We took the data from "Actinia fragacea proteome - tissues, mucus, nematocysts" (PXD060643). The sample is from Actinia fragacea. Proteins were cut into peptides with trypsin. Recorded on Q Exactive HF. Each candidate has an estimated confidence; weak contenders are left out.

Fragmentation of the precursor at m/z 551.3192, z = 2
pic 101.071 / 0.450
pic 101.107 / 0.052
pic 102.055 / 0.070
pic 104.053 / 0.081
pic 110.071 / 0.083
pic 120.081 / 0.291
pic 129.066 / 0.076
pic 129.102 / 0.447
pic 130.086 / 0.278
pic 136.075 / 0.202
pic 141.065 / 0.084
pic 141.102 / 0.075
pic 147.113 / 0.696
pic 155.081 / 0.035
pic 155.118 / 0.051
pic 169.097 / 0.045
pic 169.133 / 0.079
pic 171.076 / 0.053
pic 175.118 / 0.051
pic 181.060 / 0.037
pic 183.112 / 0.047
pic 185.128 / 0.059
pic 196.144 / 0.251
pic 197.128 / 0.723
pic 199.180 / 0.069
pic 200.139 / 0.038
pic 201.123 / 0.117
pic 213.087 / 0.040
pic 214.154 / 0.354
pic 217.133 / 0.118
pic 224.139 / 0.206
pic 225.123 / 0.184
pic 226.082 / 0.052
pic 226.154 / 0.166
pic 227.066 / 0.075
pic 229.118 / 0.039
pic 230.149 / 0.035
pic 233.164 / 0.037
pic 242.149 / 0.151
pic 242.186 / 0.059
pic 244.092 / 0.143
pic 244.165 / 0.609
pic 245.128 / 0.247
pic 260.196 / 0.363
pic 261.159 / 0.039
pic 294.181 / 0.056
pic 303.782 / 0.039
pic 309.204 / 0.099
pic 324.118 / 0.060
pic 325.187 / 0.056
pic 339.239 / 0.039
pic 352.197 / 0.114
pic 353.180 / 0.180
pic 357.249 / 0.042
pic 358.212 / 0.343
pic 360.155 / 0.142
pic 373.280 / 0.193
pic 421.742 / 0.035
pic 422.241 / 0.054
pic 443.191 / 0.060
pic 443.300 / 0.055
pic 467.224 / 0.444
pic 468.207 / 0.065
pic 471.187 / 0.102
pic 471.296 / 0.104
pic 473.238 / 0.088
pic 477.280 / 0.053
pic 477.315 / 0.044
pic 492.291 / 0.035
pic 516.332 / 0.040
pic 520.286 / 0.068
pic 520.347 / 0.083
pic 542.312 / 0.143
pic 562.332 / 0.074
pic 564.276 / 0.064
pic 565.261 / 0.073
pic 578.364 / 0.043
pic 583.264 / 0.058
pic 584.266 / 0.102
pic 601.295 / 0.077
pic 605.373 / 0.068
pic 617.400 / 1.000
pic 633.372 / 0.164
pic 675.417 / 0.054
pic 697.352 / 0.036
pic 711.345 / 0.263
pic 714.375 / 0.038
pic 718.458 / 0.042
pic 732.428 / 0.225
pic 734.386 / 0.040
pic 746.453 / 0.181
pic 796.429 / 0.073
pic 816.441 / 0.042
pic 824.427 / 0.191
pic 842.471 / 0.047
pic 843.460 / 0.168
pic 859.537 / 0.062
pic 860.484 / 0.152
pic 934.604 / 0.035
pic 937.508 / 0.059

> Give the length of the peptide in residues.
It contains 9 residues.

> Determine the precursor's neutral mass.
The m/z less the proton mass (1.00728), all multiplied by 2, is 1100.624 Da.

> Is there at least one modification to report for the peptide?
No, none to report.

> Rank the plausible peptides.
QLQDPFLLK
Estimated confidence: firm

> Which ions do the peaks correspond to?
- a1, 101.071
- immonium K, 101.107
- immonium F, 120.081
- y1-H2O, 129.102
- y1-NH3, 130.086
- y1, 147.113
- int(DP), 213.087
- a2, 214.154
- int(PF-CO), 217.133
- b2-H2O, 224.139
- b2-NH3, 225.123
- int(FL-CO), 233.164
- b2, 242.149
- y2-H2O, 242.186
- int(QD), 244.092
- int(PF), 245.128
- y2, 260.196
- int(FL), 261.159
- y5 2+, 309.204
- b3-H2O, 352.197
- b3-NH3, 353.180
- int(PFL), 358.212
- int(DPF), 360.155
- y3, 373.280
- y7-H2O 2+, 421.742
- b4-H2O, 467.224
- b4-NH3, 468.207
- int(PFLL), 471.296
- int(DPFL), 473.238
- y4, 520.347
- parent-H2O 2+, 542.312
- b5-H2O, 564.276
- b5-NH3, 565.261
- y5, 617.400
- b6-H2O, 711.345
- y6, 732.428
- b7-H2O, 824.427
- y7-H2O, 842.471
- y7-NH3, 843.460
- y7, 860.484
- b8-H2O, 937.508

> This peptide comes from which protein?
Guanine nucleotide-binding protein subunit gamma (LOC116308490, A0A6P8JEE8, Actinia tenebrosa), residues 47 to 55.

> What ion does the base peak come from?
The ion y5 gives the peak at m/z 617.400; it corresponds to the last 5 residues (PFLLK), charge 1+.

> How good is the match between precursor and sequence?
Error +0.8 ppm vs. calculated m/z 551.3188.

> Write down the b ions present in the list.
b2.